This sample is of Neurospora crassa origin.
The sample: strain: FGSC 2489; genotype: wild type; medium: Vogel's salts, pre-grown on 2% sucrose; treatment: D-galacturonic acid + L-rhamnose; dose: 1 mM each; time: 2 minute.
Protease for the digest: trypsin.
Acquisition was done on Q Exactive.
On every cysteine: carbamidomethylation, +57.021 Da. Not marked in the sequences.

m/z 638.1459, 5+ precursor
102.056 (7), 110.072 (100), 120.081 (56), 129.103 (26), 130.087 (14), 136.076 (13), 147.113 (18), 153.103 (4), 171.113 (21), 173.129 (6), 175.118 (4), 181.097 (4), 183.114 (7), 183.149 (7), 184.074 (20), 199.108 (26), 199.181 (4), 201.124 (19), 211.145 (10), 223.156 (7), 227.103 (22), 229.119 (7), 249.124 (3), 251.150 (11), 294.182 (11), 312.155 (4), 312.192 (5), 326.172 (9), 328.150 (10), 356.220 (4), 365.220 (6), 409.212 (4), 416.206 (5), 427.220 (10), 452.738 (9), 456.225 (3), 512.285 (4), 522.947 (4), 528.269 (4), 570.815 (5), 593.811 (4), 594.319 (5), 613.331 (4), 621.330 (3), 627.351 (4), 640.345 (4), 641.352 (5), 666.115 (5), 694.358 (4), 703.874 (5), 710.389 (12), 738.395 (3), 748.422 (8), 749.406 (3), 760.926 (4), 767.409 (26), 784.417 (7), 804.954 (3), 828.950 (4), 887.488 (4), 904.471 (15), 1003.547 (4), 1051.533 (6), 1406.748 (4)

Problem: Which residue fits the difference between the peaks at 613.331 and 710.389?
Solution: Observed difference: 97.058. Matching residue: proline (P). Residue mass: 97.053.

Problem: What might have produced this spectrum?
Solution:
1. TPEVTPLVHLQDSIHLLELFHGPTFAFK	almost certain, 99%

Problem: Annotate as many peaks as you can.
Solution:
m/z 147.11: y1
m/z 294.18: y2
m/z 365.22: y3
m/z 183.11: y3²⁺
m/z 512.29: y4
m/z 613.33: y5
m/z 710.39: y6
m/z 767.41: y7
m/z 904.47: y8
m/z 452.74: y8²⁺
m/z 1051.53: y9
m/z 1406.75: y12
m/z 703.87: y12²⁺
m/z 828.95: y14²⁺
m/z 199.11: b2
m/z 328.15: b3
m/z 427.22: b4
m/z 528.27: b5
m/z 738.40: b7
m/z 594.32: b16³⁺
m/z 129.10: y1-H2O
m/z 130.09: y1-NH3
m/z 749.41: y7-H2O
m/z 181.10: b2-H2O
m/z 409.21: b4-H2O
m/z 1003.55: b18-NH3²⁺
m/z 171.11: a2
m/z 173.13: int(VT-CO)
m/z 183.15: int(PL-CO)
m/z 201.12: int(VT)
m/z 211.15: int(PL)
m/z 223.16: int(HL-CO)
m/z 227.10: int(PE)
m/z 229.12: int(EV)
m/z 249.12: int(TF)
m/z 251.15: int(HL)
m/z 312.19: int(TPL)
m/z 326.17: int(PEV)
m/z 356.22: int(LLE)
m/z 102.06: E immonium
m/z 110.07: H immonium
m/z 120.08: F immonium

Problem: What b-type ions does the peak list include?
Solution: b2, b3, b4, b5, b7 and b16.